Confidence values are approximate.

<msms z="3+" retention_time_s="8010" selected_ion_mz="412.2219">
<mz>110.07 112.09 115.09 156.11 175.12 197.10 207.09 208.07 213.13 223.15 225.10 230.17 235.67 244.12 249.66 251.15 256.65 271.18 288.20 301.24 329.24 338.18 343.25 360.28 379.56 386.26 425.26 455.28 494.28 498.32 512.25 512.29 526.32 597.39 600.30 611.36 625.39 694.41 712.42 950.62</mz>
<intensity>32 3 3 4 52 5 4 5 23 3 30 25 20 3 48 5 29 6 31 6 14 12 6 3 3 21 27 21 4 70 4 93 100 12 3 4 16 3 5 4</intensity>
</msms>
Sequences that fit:
1) [+229.1629]-VGS[+79.9663]AVSHLR, 99%
Modifications: a TMT 6/10/11-plex tag on the N-terminus and phosphorylation on S3; Formula: C47[13C]4H89N15[15N]O17P; Calculated mass: 1233.6434 Da; Precursor error: +0.4 ppm; Bonds covered: 7 of 8; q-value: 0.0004; Protein: EF-hand domain-containing protein (CHLRE_12g545500v5, A0A2K3D6K7); Location: 1624-1632; Observed mass: 1233.644 Da; Residues whose order the peaks leave open: S3-A4
Fragment matches:
110.07	imm(H)
112.09	imm(R-NH3)
175.12	y1
197.10	int. SH-CO
207.09	int. SH-H2O
213.13	y3++
223.15	int. HL-CO
225.10	int. SH
230.17	whole tag
251.15	int. HL
256.65	y4++
271.18	y2-NH3
288.20	y2
301.24	a1
329.24	b1
338.18	int. SHL
379.56	p-H3PO4+++
386.26	b2
425.26	y3
455.28	b3-H3PO4
494.28	y4-H2O
512.29	y4
526.32	b4-H3PO4
611.36	y5
625.39	b5-H3PO4
712.42	b6-H3PO4

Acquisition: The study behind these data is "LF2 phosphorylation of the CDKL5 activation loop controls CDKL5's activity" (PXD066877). This sample is of Chlamydomonas reinhardtii origin. The study asks how the kinase CDKL5 (LF5) is activated by LF2 and how its loss changes cilia in Chlamydomonas. Purified flagella from wild type and lf5 mutant cells, along with CDKL5 mutant and rescued strains, were compared by TMT-labelled proteomics and phosphoproteomics. Each run holds a TMT mix of several strains. Sample conditions: method: TMT 6-plex, Q Exactive Plus. The digest was prepared with trypsin. Tandem mass spectra were obtained by HCD.